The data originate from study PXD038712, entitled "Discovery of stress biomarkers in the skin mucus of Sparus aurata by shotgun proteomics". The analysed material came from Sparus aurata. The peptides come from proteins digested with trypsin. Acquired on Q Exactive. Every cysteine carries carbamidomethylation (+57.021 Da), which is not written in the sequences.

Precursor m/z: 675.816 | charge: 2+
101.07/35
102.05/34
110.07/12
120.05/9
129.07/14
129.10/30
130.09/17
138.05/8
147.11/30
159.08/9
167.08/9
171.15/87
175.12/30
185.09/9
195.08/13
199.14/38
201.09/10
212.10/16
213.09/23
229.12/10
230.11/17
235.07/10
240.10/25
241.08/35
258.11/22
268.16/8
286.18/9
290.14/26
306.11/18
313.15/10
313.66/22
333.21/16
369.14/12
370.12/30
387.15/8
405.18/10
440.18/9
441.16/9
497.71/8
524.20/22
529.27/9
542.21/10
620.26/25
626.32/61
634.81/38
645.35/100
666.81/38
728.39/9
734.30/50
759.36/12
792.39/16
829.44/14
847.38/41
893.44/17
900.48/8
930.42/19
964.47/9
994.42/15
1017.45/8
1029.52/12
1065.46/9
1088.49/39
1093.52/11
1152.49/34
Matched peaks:
y1 +R	175.12
y2 +D	290.14
y5 +SQD	620.26
y6 +N	734.30
y7 +I	847.38
y8 +M[+15.9949]	994.42
y8++	497.71
y9 +A	1065.46
y10 +S	1152.49
b2 +VV	199.14
b3 +S	286.18
y8-CH4SO	930.42
y10-CH4SO	1088.49
b3-H2O	268.16
a2	171.15
precursor-H2O++	666.81
int(SAM[+15.9949])	306.11
int(VSAM[+15.9949])	405.18
imm Q	101.07
Sequence: VVSAM[+15.9949]INSQDDR
Match confidence: 0.99
PTMs: oxidation on M5; Explained intensity: 39%; Cleavages seen: 8 of 11; From protein: Protein-glutamine gamma-glutamyltransferase 2 (A0A671URP0); Protein positions: 228-239; Species: Sparus aurata; Precursor neutral mass: 1349.617 Da
Probable co-eluting peptide: QEEATM[+15.9949]PSQSVK, 2+, precursor 675.81. Ions: y1 147.11, b2 258.11, y3 333.21, b3 387.15, y6 645.35, y7 792.39, y8 893.44, y9 964.47, y10 1093.52